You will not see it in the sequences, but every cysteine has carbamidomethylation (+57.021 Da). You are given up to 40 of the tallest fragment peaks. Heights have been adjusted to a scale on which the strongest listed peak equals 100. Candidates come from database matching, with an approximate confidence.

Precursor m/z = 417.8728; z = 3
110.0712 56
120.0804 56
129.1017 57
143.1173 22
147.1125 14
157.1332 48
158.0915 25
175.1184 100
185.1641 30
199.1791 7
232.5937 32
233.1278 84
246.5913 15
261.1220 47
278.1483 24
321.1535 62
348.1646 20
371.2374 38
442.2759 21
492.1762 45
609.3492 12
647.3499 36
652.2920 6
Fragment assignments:
- imm(H), 110.0712
- imm(F), 120.0804
- y1-17, 158.0915
- y1, 175.1184
- b4^2, 246.5913
- y3, 371.2374
- b4, 492.1762
- y5, 647.3499
Peptide call: HCGHLFEPVR (likely); else HCGHIFEPVR (unlikely)
Precursor neutral mass: 1250.597 Da

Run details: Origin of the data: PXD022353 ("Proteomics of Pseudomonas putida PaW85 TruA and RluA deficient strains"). The sample was sourced from Pseudomonas putida KT2440. The sample: strain: PaW85 (KT2440 isogenic); material: whole cells; genotype: rluA deletion; medium: M9 glucose + casamino acids; time: mid-log phase. The proteins had been digested by trypsin. Spectra were acquired on LTQ Orbitrap XL.